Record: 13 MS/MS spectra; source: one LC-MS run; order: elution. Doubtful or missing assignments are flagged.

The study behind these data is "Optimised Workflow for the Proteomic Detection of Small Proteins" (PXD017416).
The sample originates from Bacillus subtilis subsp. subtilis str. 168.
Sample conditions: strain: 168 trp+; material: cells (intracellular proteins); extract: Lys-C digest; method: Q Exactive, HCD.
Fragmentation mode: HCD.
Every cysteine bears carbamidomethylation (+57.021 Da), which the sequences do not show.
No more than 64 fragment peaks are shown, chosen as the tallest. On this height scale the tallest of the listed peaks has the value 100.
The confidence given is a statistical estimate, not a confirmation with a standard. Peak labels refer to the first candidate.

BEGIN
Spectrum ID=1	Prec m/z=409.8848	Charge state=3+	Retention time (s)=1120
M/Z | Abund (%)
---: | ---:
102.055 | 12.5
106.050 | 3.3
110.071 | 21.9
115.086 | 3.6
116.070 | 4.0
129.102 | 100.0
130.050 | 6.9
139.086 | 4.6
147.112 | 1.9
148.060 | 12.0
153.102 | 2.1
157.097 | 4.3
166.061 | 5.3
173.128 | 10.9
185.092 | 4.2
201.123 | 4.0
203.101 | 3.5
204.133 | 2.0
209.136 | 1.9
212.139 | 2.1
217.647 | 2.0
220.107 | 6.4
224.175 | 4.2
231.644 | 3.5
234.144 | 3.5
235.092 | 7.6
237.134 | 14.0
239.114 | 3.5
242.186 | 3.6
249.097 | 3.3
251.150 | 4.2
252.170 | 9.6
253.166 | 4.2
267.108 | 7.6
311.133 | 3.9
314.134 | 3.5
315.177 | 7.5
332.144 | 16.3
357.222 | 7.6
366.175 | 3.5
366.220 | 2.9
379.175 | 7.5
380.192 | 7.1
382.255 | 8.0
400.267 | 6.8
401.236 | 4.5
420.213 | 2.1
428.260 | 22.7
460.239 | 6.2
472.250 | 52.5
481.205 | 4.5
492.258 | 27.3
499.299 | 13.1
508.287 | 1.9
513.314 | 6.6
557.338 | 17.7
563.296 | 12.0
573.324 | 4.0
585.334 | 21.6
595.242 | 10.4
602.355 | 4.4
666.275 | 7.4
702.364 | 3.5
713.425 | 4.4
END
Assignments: imm(H) = 110.071 | y3 = 332.144 | imm(E) = 102.055 | y1 = 148.060 | y2 = 235.092 | y1-H2O = 130.050 | y4 = 460.239 | y5 = 573.324 | y6 = 702.364 | y3-H2O = 314.134 | b2-CH4SO = 212.139 | y7++ = 420.213
Ranked matches: {"M(+15.99)KLHELKPSE": "probable"}
Mods: oxidation on M1
Theoretical neutral mass: 1226.6329 Da
Mass error: -0.3 ppm
Bonds covered: 7 of 9
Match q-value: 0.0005
Protein's organism: Bacillus subtilis

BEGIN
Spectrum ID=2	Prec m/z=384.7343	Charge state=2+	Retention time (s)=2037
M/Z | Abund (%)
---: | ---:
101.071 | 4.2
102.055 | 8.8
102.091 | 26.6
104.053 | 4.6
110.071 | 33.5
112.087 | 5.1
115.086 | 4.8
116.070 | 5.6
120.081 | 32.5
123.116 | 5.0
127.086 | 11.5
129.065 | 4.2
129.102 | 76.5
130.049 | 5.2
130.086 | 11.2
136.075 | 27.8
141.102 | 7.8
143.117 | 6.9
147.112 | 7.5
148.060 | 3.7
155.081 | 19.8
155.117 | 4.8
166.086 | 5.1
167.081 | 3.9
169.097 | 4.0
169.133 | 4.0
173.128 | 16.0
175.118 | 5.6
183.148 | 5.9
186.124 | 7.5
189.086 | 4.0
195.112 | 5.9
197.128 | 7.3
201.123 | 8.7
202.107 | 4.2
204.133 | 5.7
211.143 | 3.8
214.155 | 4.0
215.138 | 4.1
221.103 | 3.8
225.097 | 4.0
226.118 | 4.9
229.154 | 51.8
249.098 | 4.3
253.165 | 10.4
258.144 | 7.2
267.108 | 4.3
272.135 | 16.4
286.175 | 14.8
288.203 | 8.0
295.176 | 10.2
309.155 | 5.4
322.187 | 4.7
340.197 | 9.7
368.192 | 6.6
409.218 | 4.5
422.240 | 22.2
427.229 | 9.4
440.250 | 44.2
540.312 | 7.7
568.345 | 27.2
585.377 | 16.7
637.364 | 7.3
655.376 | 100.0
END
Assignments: y7 = 655.376 | y2 = 229.154 | y5 = 440.250 | y6 = 568.345 | a2 = 173.128 | y3 = 286.175 | internal KGPG = 340.197 | b2 = 201.123 | b6 = 540.312 | b7 = 637.364 | internal GPGP = 309.155 | y2-H2O = 211.143
Ranked matches: {"ISKGPGPL": "secure"}
Mods: none
Theoretical neutral mass: 767.4541 Da
Mass error: -0.1 ppm
Bonds covered: 6 of 7
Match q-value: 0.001
Protein's organism: Bacillus subtilis

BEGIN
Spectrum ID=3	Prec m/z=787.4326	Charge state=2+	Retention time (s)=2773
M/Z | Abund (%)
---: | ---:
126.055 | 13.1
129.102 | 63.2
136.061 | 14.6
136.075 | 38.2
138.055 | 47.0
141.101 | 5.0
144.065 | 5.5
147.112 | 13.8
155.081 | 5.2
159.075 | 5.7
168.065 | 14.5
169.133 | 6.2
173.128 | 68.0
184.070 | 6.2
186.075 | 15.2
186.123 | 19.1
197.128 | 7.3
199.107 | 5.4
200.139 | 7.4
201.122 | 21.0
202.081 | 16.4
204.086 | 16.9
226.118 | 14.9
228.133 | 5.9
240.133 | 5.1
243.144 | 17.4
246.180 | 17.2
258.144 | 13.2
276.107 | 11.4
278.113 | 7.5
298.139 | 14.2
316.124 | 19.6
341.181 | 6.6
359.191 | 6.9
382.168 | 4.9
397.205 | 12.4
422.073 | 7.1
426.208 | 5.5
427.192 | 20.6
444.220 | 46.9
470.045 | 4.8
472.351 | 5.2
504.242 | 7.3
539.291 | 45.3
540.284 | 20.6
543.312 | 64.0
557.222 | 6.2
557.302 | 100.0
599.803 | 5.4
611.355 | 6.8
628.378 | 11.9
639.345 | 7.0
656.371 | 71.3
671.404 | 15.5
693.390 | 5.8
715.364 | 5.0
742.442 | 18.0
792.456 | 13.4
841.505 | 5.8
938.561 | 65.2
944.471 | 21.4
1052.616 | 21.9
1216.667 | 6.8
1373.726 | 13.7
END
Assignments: a2 = 173.128 | y9 = 938.561 | y5 = 543.312 | y1-H2O = 129.102 | imm(Y) = 136.075 | y10 = 1052.616 | b2 = 201.122 | y7 = 742.442 | y2 = 246.180 | y6 = 671.404 | internal PAE = 298.139 | y1 = 147.112 | y13 = 1373.726 | b3 = 258.144 | internal PAEV = 397.205 | b5-H2O = 504.242 | b4 = 359.191 | b4-H2O = 341.181 | y8 = 841.505 | b3-H2O = 240.133
Ranked matches: {"TVGTYNPVAKPAEVK": "secure"}
Mods: none
Theoretical neutral mass: 1572.8512 Da
Mass error: -0.3 ppm
Bonds covered: 11 of 14
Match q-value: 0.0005
Protein's organism: Bacillus subtilis

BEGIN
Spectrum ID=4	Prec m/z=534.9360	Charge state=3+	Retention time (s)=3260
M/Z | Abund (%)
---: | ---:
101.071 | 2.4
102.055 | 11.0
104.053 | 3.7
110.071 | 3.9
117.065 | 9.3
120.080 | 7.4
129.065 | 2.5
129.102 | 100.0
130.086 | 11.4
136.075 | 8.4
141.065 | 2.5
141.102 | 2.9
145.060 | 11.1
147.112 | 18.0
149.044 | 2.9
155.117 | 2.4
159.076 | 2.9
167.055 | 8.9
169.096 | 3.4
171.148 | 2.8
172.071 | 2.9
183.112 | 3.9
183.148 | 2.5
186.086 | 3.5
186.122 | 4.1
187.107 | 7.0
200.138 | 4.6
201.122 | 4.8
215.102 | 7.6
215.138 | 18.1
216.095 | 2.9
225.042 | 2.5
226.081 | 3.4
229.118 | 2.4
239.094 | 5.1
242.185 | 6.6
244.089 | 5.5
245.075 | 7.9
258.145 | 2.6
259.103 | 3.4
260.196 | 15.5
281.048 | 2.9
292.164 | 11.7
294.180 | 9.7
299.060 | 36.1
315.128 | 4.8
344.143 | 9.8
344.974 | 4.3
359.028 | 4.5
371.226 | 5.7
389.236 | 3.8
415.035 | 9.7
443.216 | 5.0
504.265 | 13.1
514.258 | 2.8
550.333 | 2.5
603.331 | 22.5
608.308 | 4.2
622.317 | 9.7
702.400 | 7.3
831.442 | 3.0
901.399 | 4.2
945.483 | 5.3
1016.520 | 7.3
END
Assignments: y1-H2O = 129.102 | y5 = 603.331 | y1 = 147.112 | y2 = 260.196 | y4 = 504.265 | y1-NH3 = 130.086 | b2 = 145.060 | imm(E) = 102.055 | internal VDE = 344.143 | a2 = 117.065 | y6 = 702.400 | y9 = 1016.520 | y2-H2O = 242.185 | y3-H2O = 371.226 | y8 = 945.483 | internal NEA = 315.128 | b9 = 901.399 | y3 = 389.236 | b3 = 259.103 | y7 = 831.442
Ranked matches: {"SGNEAKANEVVDEIK": "secure"}
Mods: none
Theoretical neutral mass: 1601.7897 Da
Mass error: -2.2 ppm
Bonds covered: 11 of 14
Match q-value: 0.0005
Protein's organism: Bacillus subtilis

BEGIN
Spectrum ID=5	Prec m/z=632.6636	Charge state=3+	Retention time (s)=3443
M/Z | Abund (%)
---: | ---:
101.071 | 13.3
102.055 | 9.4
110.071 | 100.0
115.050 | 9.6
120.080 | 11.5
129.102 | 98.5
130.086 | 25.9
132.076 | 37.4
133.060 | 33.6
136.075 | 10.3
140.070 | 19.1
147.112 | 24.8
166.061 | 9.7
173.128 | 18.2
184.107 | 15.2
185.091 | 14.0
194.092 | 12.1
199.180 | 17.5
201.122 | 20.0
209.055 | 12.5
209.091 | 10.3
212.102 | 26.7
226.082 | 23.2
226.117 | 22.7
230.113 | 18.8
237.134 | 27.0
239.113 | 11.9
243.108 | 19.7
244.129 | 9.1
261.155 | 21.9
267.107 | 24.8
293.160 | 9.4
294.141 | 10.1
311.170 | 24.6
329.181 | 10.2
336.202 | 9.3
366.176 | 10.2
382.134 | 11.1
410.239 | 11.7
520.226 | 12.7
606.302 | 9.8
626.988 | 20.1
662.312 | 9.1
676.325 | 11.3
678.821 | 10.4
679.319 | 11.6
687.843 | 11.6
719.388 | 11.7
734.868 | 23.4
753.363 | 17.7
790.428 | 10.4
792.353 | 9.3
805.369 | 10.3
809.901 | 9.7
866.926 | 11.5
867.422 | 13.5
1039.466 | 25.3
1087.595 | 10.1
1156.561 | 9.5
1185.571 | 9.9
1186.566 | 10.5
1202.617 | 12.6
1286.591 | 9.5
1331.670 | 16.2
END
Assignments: imm(H) = 110.071 | y1-H2O = 129.102 | b2-H2O = 212.102 | y1-NH3 = 130.086 | y1 = 147.112 | b3-H2O = 311.170 | y13++ = 734.868 | y2 = 261.155 | parent-NH3+++ = 626.988 | b2 = 230.113 | b14-NH3++ = 753.363 | y12 = 1331.670 | b16-NH3++ isotope = 867.422 | a1 = 101.071 | y11 = 1202.617 | b4-H2O = 410.239 | b13-NH3++ = 687.843 | b16-NH3++ = 866.926 | internal HED = 382.134 | internal VHE = 366.176 | b3 = 329.181 | y10 = 1087.595 | b15-NH3++ = 809.901 | imm(E) = 102.055 | internal VVH = 336.202 | b7-NH3 = 792.353 | y2-NH3 = 244.129
Ranked matches: {"QTVVHEDNAAIRGMINK": "secure"}
Mods: none
Theoretical neutral mass: 1894.9683 Da
Mass error: +0.3 ppm
Bonds covered: 8 of 16
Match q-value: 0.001
Protein's organism: Bacillus subtilis

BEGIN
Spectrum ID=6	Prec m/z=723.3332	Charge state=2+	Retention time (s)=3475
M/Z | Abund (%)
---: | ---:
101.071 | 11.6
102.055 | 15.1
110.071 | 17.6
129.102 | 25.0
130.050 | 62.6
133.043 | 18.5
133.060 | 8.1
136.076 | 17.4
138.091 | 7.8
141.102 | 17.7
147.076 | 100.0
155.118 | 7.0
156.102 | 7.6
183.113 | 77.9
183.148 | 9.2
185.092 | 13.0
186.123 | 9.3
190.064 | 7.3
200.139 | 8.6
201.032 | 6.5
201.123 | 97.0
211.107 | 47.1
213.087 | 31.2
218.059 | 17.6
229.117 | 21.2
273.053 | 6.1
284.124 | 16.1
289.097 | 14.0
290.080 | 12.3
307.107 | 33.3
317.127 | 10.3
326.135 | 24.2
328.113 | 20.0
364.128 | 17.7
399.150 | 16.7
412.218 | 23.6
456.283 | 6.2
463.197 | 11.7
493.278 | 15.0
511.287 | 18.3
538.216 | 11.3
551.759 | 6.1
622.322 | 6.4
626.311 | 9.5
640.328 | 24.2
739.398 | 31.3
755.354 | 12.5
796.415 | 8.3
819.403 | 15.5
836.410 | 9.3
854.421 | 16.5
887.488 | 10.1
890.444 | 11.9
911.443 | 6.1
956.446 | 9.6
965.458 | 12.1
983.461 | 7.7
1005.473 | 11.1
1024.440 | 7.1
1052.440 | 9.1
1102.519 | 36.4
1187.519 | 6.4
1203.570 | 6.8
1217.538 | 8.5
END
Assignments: y1 = 147.076 | a2 = 201.123 | y1-NH3 = 130.050 | b2-H2O = 211.107 | y10 = 1102.519 | y2 = 307.107 | internal DP = 213.087 | b3-H2O = 326.135 | internal PDAKVE = 640.328 | internal PDAK = 412.218 | b2 = 229.117 | internal DPD = 328.113 | imm(C(cam)) = 133.043 | internal PDAKV = 511.287 | y3 = 364.128 | internal GC = 218.059 | internal DPDA = 399.150 | b8 = 854.421 | internal PDA = 284.124 | y7 = 819.403 | a1 = 102.055 | y2-H2O = 289.097 | internal DP-CO = 185.092 | b7 = 755.354 | y2-NH3 = 290.080 | b9-H2O = 965.458 | y8 = 890.444 | y4 = 463.197 | imm(Q) = 101.071 | b5-H2O = 538.216 | y9 = 1005.473 | internal VGC = 317.127 | b8-H2O = 836.410 | internal AK = 200.139 | y11 = 1217.538 | b9 = 983.461 | internal GC-CO = 190.064 | internal KVEV = 456.283 | y10++ = 551.759
Ranked matches: {"EVDPDAKVEVGCQ": "secure"}
Mods: only the fixed ones
Theoretical neutral mass: 1444.6504 Da
Mass error: +1.0 ppm
Bonds covered: 11 of 12
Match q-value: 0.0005
Protein's organism: Bacillus subtilis

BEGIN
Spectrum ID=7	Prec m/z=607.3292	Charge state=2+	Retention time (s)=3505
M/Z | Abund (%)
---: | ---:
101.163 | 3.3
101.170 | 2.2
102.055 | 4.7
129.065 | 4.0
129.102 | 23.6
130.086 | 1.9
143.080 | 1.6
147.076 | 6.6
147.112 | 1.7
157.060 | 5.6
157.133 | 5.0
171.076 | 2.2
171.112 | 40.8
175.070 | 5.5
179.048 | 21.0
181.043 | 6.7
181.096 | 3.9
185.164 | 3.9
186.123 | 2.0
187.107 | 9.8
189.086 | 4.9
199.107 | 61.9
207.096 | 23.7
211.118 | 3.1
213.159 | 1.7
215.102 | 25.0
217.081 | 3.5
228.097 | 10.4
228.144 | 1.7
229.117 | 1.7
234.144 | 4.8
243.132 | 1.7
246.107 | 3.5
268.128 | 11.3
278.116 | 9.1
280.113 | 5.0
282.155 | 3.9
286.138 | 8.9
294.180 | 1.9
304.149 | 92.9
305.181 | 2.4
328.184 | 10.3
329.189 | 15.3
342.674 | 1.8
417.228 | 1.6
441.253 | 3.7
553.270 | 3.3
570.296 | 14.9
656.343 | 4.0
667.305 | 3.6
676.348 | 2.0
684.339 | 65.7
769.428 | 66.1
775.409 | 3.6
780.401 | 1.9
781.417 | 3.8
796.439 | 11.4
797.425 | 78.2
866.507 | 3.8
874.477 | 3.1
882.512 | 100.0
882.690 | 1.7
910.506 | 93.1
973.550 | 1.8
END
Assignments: a9 = 882.512 | b9 = 910.506 | y3 = 304.149 | b8 = 797.425 | a8 = 769.428 | b7 = 684.339 | internal PT = 199.107 | internal PT-CO = 171.112 | y2 = 207.096 | b6 = 570.296 | y3-H2O = 286.138 | y2-H2O = 189.086 | imm(E) = 102.055 | a7 = 656.343 | internal PT-H2O = 181.096 | b3-NH3 = 282.155 | b5 = 441.253 | b6-NH3 = 553.270 | b2-NH3 = 211.118 | b8-NH3 = 780.401 | b7++ = 342.674 | b2 = 228.144 | y4 = 417.228 | internal AA = 143.080
Ranked matches: {"ARAAAENIIPTS": "secure"}
Mods: none
Theoretical neutral mass: 1212.6463 Da
Mass error: -2.0 ppm
Bonds covered: 7 of 11
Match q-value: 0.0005
Protein's organism: Bacillus subtilis

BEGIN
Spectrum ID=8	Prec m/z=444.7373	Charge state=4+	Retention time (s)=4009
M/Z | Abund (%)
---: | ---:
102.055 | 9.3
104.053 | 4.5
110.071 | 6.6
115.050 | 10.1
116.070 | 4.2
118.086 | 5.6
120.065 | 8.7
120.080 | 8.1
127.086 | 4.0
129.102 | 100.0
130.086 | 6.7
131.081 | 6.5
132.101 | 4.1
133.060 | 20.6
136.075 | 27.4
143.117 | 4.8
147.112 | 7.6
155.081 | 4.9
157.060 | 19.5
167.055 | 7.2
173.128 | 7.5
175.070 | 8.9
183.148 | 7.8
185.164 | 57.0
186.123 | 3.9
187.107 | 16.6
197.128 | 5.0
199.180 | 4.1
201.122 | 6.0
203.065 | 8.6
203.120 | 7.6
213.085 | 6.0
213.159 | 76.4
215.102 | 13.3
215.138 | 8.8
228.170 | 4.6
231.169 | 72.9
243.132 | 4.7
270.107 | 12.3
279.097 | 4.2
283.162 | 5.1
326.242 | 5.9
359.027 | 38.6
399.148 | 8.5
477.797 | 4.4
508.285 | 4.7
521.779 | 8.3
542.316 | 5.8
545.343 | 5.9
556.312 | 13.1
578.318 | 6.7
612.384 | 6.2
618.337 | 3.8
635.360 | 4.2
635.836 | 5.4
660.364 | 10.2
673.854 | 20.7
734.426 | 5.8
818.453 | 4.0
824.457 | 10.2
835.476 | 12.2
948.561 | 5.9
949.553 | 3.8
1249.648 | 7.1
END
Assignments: y1-H2O = 129.102 | y12++ = 673.854 | y7 = 835.476 | imm(E) = 102.055 | a2 = 175.070 | b2 = 203.065 | imm(F) = 120.080 | y1 = 147.112 | y11 = 1249.648 | y1-NH3 = 130.086 | y8 = 948.561 | y6 = 734.426 | y5 = 635.360 | y7-NH3 = 818.453 | y5-NH3 = 618.337
Ranked matches: {"SDVKPGDELTVRFGQK": "probable"}
Mods: none
Theoretical neutral mass: 1774.9214 Da
Mass error: -0.7 ppm
Bonds covered: 8 of 15
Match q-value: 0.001
Protein's organism: Bacillus subtilis

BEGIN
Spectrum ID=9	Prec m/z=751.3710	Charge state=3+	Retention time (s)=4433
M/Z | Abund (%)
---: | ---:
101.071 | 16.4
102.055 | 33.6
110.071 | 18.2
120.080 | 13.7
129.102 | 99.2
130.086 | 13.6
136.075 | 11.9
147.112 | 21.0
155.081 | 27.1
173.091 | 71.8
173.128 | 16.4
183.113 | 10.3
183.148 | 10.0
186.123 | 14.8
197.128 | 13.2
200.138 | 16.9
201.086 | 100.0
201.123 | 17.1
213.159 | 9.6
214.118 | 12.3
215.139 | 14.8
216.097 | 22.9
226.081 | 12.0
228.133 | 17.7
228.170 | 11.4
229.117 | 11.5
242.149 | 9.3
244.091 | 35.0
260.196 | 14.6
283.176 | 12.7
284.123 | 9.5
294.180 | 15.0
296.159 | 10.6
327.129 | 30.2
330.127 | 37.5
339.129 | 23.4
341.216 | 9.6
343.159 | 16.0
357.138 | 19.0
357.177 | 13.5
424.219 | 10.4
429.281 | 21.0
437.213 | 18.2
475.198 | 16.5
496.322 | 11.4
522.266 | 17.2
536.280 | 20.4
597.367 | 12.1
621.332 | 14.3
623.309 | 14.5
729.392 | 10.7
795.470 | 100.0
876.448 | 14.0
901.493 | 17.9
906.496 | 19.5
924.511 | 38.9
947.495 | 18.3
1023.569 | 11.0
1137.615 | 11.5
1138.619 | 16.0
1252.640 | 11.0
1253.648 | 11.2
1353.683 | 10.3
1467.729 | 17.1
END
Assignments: b2 = 201.086 | y7 = 795.470 | y1-H2O = 129.102 | a2 = 173.091 | y8 = 924.511 | b3 = 330.127 | imm(E) = 102.055 | y1 = 147.112 | internal PTTHV = 536.280 | y8-H2O = 906.496 | imm(H) = 110.071 | internal PTTH = 437.213 | y13 = 1467.729 | internal NEV = 343.159 | y10 isotope = 1138.619 | y2 = 260.196 | y1-NH3 = 130.086 | internal ELN = 357.177 | y5 = 597.367 | y10 = 1137.615 | y4 = 496.322 | y11 isotope = 1253.648 | y11 = 1252.640 | y9 = 1023.569 | y12 = 1353.683
Ranked matches: {"AEELNEVNTDNVEPTTHVLK": "secure"}
Mods: none
Theoretical neutral mass: 2251.0968 Da
Mass error: -2.5 ppm
Bonds covered: 13 of 19
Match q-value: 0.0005
Protein's organism: Bacillus subtilis

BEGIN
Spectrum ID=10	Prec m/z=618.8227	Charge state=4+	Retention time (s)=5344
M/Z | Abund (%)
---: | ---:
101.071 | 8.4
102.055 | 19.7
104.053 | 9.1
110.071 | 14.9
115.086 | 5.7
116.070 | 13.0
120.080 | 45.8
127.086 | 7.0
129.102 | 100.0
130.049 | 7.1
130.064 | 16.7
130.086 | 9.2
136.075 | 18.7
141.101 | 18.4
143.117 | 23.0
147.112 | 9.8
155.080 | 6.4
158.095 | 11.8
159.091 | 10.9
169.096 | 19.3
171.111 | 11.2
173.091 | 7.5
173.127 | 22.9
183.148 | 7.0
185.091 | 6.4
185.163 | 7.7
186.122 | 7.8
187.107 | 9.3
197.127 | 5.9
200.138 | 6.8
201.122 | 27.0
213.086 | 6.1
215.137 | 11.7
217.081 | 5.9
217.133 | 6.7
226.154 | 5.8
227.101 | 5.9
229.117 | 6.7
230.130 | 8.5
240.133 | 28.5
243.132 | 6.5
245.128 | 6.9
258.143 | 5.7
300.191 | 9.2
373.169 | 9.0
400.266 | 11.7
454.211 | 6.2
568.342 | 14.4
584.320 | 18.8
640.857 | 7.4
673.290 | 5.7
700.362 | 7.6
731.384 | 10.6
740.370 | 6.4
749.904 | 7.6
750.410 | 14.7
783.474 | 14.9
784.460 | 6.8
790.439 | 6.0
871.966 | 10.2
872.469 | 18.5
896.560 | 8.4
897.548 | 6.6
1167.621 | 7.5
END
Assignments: y1-H2O = 129.102 | imm(F) = 120.080 | imm(E) = 102.055 | y16++ isotope = 872.469 | y8 = 783.474 | y14++ isotope = 750.410 | y6 = 568.342 | imm(W) = 159.091 | y16++ = 871.966 | y1 = 147.112 | y1-NH3 = 130.086 | imm(M) = 104.053 | a2 = 230.130 | y9 = 896.560 | y14++ = 749.904
Ranked matches: {"WAPAAMTPFTEDEKISKGPGPLK as its M+1 isotope": "probable"}
Mods: none
Theoretical neutral mass: 2470.2566 Da
Bonds covered: 6 of 22
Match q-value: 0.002
Protein's organism: Bacillus subtilis

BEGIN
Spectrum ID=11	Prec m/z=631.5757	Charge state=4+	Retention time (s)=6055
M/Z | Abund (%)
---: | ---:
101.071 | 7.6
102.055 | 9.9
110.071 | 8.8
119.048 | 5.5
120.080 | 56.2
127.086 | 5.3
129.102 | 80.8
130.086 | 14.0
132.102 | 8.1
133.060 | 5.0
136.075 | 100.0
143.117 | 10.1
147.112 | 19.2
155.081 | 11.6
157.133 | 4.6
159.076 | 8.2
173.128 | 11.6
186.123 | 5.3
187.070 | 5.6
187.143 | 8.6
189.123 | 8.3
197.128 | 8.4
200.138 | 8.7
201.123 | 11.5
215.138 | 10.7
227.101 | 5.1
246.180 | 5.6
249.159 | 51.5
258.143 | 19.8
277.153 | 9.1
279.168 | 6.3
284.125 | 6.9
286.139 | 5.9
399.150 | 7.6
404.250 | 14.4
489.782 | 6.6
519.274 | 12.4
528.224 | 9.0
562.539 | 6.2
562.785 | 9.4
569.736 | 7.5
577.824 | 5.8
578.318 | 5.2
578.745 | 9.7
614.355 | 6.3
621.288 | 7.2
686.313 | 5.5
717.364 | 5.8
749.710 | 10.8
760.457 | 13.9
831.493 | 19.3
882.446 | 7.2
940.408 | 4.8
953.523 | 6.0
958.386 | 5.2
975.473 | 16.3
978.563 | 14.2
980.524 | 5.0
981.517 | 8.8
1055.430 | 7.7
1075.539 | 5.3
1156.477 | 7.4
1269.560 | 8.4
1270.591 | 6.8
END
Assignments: imm(Y) = 136.075 | y1-H2O = 129.102 | imm(F) = 120.080 | a2 = 249.159 | internal GTV = 258.143 | y8 = 831.493 | y1 = 147.112 | y4 = 404.250 | y9 = 978.563 | y1-NH3 = 130.086 | y7 = 760.457 | y5 = 519.274 | internal TV-CO = 173.128 | internal PG = 155.081 | internal TV = 201.123 | y22+++ = 749.710 | internal TL = 215.138 | imm(E) = 102.055 | y22++++ isotope = 562.785 | b2 = 277.153 | internal AK = 200.138 | internal TL-CO = 187.143 | internal TL-H2O = 197.128 | internal GT = 159.076 | internal PGEN(+0.98) = 399.150 | internal PGE = 284.125 | y9++ = 489.782 | y6-H2O = 614.355 | y22++++ = 562.539 | internal IDG = 286.139 | y21+++ = 717.364 | y2 = 246.180 | internal GE = 187.070 | internal PG-CO = 127.086 | y21++ = 1075.539
Ranked matches: {"IYPGEN(+0.98)VGRGGDDTLFAKIDGTVK": "uncertain", "IYPGENVGRGGDDTLFAKIDGTVK as its M+1 isotope": "outside chance"}

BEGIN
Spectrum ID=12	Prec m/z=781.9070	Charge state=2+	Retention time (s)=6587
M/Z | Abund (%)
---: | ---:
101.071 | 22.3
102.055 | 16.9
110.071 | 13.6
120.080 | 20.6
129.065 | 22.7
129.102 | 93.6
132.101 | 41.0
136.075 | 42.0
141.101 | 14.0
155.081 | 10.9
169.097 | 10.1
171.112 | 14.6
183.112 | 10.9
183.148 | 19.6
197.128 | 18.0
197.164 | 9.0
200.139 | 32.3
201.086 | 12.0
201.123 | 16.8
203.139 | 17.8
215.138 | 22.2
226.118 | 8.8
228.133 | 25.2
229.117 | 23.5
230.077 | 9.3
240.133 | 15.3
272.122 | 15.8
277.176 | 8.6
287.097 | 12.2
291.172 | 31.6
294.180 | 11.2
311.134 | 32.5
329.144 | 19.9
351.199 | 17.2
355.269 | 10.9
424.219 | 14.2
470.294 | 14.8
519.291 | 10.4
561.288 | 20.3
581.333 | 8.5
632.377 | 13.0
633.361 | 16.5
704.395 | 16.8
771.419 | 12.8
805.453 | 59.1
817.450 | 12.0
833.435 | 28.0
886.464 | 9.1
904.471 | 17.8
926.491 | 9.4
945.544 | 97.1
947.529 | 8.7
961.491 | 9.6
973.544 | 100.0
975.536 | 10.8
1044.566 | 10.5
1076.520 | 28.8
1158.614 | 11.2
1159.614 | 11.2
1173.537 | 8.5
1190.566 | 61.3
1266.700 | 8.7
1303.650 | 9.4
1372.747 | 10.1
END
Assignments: b11 = 1190.566 | imm(Y) = 136.075 | y1 = 132.101 | b10 = 1076.520 | b7 = 833.435 | internal AEAG = 329.144 | b8 = 904.471 | y2 = 203.139 | imm(E) = 102.055 | b6 = 704.395 | b5 = 633.361 | internal AEA = 272.122 | b4 = 470.294 | internal GDN = 287.097 | b3 = 355.269 | b9 = 961.491 | b12 = 1303.650 | b8-H2O = 886.464 | b11-NH3 = 1173.537
Ranked matches: {"KLLDYAEAGDNIGAL": "secure"}
Mods: none
Theoretical neutral mass: 1561.7988 Da
Mass error: +0.4 ppm
Bonds covered: 12 of 14
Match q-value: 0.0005
Protein's organism: Bacillus subtilis

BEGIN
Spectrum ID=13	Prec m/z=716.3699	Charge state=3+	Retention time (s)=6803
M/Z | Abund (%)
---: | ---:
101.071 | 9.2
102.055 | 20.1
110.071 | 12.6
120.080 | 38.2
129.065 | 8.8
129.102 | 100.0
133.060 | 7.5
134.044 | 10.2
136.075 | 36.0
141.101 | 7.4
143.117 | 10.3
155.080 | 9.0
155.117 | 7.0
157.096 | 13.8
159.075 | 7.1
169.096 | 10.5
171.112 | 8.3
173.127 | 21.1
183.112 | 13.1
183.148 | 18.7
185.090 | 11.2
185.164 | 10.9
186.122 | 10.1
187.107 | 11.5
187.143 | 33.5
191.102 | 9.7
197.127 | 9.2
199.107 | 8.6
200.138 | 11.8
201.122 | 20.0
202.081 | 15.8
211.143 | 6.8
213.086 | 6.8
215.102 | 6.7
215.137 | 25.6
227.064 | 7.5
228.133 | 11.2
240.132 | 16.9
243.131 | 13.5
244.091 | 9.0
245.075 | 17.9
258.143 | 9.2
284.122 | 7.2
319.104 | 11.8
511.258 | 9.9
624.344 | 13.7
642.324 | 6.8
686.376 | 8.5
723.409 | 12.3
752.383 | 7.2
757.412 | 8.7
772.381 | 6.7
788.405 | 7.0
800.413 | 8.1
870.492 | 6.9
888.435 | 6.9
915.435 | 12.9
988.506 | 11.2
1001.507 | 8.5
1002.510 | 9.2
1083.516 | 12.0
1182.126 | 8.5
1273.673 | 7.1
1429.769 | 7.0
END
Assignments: y1-H2O = 129.102 | a2 = 173.127 | imm(E) = 102.055 | b2 = 201.122 | b6-H2O = 624.344 | b2-H2O = 183.112 | y9-H2O = 988.506 | imm(Q) = 101.071 | y15++ = 788.405
Ranked matches: {"LSELQAAN(+0.98)QIAATNAAQM(+15.99)RK as its M+1 isotope": "outside chance", "GEKGISVQFANRINYHDAK": "outside chance", "LSELQAANQ(+0.98)IAATNAAQM(+15.99)RK as its M+1 isotope": "outside chance", "LSELQAANQIAATN(+0.98)AAQM(+15.99)RK as its M+1 isotope": "outside chance"}